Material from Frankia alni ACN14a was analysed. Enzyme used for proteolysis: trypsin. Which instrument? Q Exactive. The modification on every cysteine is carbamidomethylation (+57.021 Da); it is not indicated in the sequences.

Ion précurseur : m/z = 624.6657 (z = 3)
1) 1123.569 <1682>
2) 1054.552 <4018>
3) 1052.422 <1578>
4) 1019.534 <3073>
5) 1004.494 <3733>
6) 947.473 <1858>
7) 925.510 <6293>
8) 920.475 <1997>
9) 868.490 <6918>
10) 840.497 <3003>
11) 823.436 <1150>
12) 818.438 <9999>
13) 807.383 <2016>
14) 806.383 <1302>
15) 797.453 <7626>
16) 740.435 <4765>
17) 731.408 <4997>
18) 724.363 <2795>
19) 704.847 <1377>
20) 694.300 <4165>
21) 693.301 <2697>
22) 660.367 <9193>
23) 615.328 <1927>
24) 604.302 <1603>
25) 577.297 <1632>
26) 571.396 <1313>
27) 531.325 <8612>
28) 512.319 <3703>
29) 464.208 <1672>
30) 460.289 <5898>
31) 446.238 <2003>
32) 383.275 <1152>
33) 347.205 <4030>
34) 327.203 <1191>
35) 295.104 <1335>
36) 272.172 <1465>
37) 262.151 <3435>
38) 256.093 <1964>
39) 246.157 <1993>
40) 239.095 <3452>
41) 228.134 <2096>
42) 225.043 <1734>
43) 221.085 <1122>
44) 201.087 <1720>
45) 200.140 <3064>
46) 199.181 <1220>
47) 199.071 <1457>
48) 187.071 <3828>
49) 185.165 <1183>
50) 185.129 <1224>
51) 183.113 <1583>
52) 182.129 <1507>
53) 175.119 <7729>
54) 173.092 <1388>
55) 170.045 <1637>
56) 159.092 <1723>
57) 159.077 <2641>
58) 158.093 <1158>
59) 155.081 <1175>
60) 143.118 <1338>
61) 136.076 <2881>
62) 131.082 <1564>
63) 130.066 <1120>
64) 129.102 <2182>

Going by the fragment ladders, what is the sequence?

At charge 3+, a precursor m/z of 624.6657 gives a neutral mass of 1870.975 Da.

For the y series, read from the C-terminus and start from water plus a proton (19.018):
y1 175.119: +156.101 = R
y2 246.157: +71.038 = A
y3 347.205: +101.048 = T
y4 460.289: +113.084 = L/I
y5 531.325: +71.036 = A
y6 660.367: +129.042 = E
y7 731.408: +71.041 = A
y8 818.438: +87.030 = S
y9 947.473: +129.035 = E
y10 1004.494: +57.021 = G
From the last y ion to the whole peptide (MH+): 867.49 = a stretch that the mass alone does not identify

Start at 1.007 (a proton) and follow the b series from the N-terminus:
b(n) 383.275: +382.268 = a stretch that the mass alone does not identify
b(n) 512.319: +129.044 = E
b(n) 740.435: +228.116 = a gap consistent with D + L/I, or E + V
b(n) 797.453: +57.018 = G
b(n) 868.490: +71.037 = A
b(n) 925.510: +57.020 = G
b(n) 1054.552: +129.042 = E

That gives <gap 382.268>E<gap 228.116>GAGESAEALTAR; these steps do not settle the rest. Any L could be I.

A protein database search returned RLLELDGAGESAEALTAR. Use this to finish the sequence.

- RLL: calculated 382.269, observed 382.268
- LD: calculated 228.111, observed 228.116
Its calculated mass is 1870.975 Da, and the precursor gives 1870.975.

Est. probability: 99%
Ions assigned: y8+ = 818.438, y6+ = 660.367, y5+ = 531.325, y1+ = 175.119, b7+ = 797.453, b8+ = 868.490, b9+ = 925.510, y4+ = 460.289, y7+ = 731.408, b6+ = 740.435, y3+ = 347.205, b10+ = 1054.552, y10+ = 1004.494, b4+ = 512.319, a8+ = 840.497, internal SA = 159.077, y2+ = 246.157, y9+ = 947.473, internal AE = 201.087, b11-H2O+ = 1123.569, internal SA-CO = 131.082, internal TA = 173.092, internal AL = 185.129, internal TA-H2O = 155.081, y1-NH3+ = 158.093, b3+ = 383.275
Probably mixed in: EGHADEVGDAAVFLSSDR (3+), giving b2+ = 187.071, y4+ = 464.208, y5+ = 577.297, y6+ = 724.363, y7+ = 823.436, b11+ = 1052.422